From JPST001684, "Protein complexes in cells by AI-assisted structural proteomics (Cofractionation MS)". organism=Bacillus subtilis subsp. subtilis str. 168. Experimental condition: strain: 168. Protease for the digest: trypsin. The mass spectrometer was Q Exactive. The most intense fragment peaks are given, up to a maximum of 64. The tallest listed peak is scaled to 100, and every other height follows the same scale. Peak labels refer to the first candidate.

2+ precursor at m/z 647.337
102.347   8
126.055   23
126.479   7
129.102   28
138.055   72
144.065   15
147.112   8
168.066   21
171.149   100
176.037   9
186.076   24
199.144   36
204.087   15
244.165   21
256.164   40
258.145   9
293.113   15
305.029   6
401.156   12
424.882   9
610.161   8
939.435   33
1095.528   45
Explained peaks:
y1: 147.112
y2: 244.165
y8: 939.435
y10: 1095.528
b2: 199.144
b3: 256.164
y1-18: 129.102
a2: 171.149
int(GVT): 258.145
Matches:
  VVGVTTNDTYPK - fairly confident
Modifications: none | Formula: C57H92N14O20 | Explained intensity: 57% | Source protein: Uncharacterized ABC transporter substrate-binding lipoprotein YvrC (yvrC, O34805) | Location: 80-91 | Measured neutral mass: 1292.659 Da | Order taken from the database: T5-Y10